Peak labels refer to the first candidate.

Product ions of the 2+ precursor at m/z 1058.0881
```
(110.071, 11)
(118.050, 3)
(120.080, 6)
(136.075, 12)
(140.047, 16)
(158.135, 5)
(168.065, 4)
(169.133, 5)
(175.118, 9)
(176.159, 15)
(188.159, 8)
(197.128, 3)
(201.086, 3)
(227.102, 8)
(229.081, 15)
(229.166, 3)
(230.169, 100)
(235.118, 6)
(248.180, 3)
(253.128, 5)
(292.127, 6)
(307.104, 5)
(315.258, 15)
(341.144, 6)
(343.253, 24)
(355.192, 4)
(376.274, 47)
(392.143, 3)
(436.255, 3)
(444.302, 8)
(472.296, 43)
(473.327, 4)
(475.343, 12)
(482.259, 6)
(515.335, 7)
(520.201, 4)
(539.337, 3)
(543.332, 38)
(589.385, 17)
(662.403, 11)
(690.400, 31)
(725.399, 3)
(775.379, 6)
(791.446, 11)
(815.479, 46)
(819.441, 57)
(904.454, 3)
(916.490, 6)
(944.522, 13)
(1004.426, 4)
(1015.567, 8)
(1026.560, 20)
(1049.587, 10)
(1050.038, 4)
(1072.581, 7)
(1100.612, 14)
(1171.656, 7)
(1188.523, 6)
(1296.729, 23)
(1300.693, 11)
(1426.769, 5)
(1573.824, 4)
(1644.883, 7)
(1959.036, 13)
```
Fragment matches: 376.274 y1; 475.343 y2; 589.385 y3; 815.479 y5; 944.522 y6; 1100.612 y8; 1296.729 y10; 343.253 b1; 472.296 b2; 543.332 b3; 690.400 b4; 819.441 b5; 916.490 b6; 1015.567 b7; 1072.581 b8; 1171.656 b9; 1300.693 b10; 1026.560 y7-NH3; 315.258 a1; 444.302 a2; 515.335 a3; 662.403 a4; 791.446 a5; 169.133 int. PV-CO; 197.128 int. PV; 201.086 int. EA; 227.102 int. EP; 341.144 int. PEN; 482.259 int. PVGVE; 120.080 imm. F; 230.169 cleaved tag
Candidate peptides: {"(+229.16)-LEAFEPVGVEPENVK(+229.16)": "99%"}
Modified residues: a TMT 6/10/11-plex tag on the N-terminus and a TMT 6/10/11-plex tag on K15
Theoretical neutral mass: 2114.1665 Da
Mass error: -2.3 ppm
Matched intensity: 74%
Cleavages seen: 13 of 14
Source protein: Uncharacterized protein (NEMVEDRAFT_v1g221291, A7T2A8)
Organism: Nematostella vectensis
Observed mass: 2114.162 Da

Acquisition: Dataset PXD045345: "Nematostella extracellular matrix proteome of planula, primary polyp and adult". Sample source (organism): Nematostella vectensis. Conditions of this sample: material: decellularized mesoglea (extracellular matrix). The protease used was trypsin. Instrument = Q Exactive.